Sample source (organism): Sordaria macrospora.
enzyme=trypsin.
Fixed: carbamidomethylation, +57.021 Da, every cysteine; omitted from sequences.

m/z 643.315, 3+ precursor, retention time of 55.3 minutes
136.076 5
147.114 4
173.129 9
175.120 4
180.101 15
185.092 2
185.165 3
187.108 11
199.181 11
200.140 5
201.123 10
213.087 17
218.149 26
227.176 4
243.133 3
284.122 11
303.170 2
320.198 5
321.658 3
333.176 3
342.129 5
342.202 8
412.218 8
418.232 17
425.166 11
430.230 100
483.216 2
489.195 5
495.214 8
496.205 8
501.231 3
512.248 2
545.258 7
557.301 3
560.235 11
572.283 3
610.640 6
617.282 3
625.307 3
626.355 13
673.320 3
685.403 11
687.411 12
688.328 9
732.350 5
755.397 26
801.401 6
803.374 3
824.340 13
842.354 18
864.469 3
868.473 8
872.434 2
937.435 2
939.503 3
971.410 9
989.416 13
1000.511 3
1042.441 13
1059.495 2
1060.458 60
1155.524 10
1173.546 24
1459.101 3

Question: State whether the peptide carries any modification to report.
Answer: No reportable modification.

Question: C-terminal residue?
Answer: Lysine (K).

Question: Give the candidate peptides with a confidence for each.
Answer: EGDAKPDEFAIIPDPDAK
Confidence in the match: very high

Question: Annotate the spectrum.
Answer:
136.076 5 none
147.114 4 y1
173.129 9 none
175.120 4 none
180.101 15 none
185.092 2 int. PD-CO
185.165 3 none
187.108 11 none
199.181 11 int. II-CO
200.140 5 y2-H2O
201.123 10 y2-NH3
213.087 17 int. PD
218.149 26 y2
227.176 4 int. II
243.133 3 none
284.122 11 int. PDA
303.170 2 none
320.198 5 none
321.658 3 y6^2
333.176 3 y3
342.129 5 int. PDE
342.202 8 none
412.218 8 y4-H2O
418.232 17 none
425.166 11 int. PDPD
430.230 100 y4
483.216 2 b5-H2O
489.195 5 int. PDEF
495.214 8 b9^2
496.205 8 int. PDPDA
501.231 3 b5
512.248 2 none
545.258 7 y5
557.301 3 none
560.235 11 int. PDEFA
572.283 3 none
610.640 6 none
617.282 3 none
625.307 3 none
626.355 13 none
673.320 3 int. PDEFAI
685.403 11 none
687.411 12 none
688.328 9 none
732.350 5 none
755.397 26 y7
801.401 6 none
803.374 3 none
824.340 13 b8-H2O
842.354 18 b8
864.469 3 none
868.473 8 y8
872.434 2 none
937.435 2 none
939.503 3 y9
971.410 9 b9-H2O
989.416 13 b9
1000.511 3 none
1042.441 13 b10-H2O
1059.495 2 none
1060.458 60 b10
1155.524 10 b11-H2O
1173.546 24 b11
1459.101 3 none